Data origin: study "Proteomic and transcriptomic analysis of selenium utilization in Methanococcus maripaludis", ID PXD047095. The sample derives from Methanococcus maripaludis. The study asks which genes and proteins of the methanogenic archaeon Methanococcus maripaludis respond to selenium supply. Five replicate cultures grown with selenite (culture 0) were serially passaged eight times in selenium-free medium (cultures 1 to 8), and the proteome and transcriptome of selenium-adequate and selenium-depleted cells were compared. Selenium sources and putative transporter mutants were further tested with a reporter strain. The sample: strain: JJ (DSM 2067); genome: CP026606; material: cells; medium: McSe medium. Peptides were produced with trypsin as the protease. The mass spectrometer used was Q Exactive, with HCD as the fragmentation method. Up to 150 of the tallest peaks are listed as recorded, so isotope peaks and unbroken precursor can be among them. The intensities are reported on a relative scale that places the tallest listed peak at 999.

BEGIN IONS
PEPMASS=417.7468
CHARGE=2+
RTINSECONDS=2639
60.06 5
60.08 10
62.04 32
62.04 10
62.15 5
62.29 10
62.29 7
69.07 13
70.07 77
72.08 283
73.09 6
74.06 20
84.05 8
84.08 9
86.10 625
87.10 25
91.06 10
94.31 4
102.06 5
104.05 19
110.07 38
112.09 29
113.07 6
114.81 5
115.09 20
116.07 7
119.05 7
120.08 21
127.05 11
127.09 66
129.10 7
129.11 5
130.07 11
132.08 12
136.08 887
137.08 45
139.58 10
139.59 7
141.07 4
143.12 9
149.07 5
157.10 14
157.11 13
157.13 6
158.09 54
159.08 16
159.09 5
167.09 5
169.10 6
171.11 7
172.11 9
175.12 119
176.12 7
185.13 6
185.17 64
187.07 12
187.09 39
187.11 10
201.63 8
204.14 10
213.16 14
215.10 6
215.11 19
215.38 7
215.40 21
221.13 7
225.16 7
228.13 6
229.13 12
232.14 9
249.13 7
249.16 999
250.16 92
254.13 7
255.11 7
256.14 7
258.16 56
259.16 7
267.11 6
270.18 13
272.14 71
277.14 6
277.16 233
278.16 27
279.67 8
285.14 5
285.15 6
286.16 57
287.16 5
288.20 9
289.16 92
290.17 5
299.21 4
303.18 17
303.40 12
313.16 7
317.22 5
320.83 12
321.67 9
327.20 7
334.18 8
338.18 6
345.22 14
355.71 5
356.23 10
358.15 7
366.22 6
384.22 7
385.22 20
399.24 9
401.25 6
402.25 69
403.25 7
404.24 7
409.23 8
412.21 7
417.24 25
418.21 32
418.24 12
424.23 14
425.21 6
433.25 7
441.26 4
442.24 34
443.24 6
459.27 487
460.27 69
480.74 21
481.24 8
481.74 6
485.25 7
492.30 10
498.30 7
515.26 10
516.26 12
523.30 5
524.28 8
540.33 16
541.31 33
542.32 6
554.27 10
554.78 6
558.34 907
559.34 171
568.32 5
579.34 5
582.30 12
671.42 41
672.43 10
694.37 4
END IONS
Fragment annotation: 175.12: y1 +R; 232.14: y2 +G; 289.16: y3 +G; 402.25: y4 +L; 201.63: y4(2+); 459.27: y5 +G; 558.34: y6 +V; 279.67: y6(2+); 671.42: y7 +I; 277.16: b2 +YI; 433.25: b4 +VG; 157.11: y1-H2O; 158.09: y1-NH3; 215.11: y2-NH3; 272.14: y3-NH3; 385.22: y4-NH3; 442.24: y5-NH3; 541.31: y6-NH3; 249.16: a2; 409.23: parent-NH3(2+); 129.10: VG-CO internal; 143.12: GL-CO internal; 157.10: VG internal; 171.11: GL internal; 185.17: IV-CO internal; 213.16: IV internal; 228.13: GLG internal; 270.18: IVG internal; 285.15: GLGG internal; 327.20: VGLG internal; 72.08: V immonium; 86.10: L/I immonium; 112.09: R-NH3 immonium; 129.11: R immonium; 136.08: Y immonium; 73.09: V immonium M+1; 87.10: L/I immonium M+1; 137.08: Y immonium M+1; 176.12: y1 M+1; 250.16: a2 M+1; 278.16: b2 M+1; 403.25: y4 M+1; 443.24: y5-NH3 M+1; 460.27: y5 M+1; 542.32: y6-NH3 M+1; 559.34: y6 M+1; 672.43: y7 M+1
Candidate sequences:
  YIVGLGGR (99%)
Mods: none | Mass error: +3.7 ppm | Bonds covered: 7 of 7 | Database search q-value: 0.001 | Termini: one end was not made by the enzyme | Order not shown by the fragments: none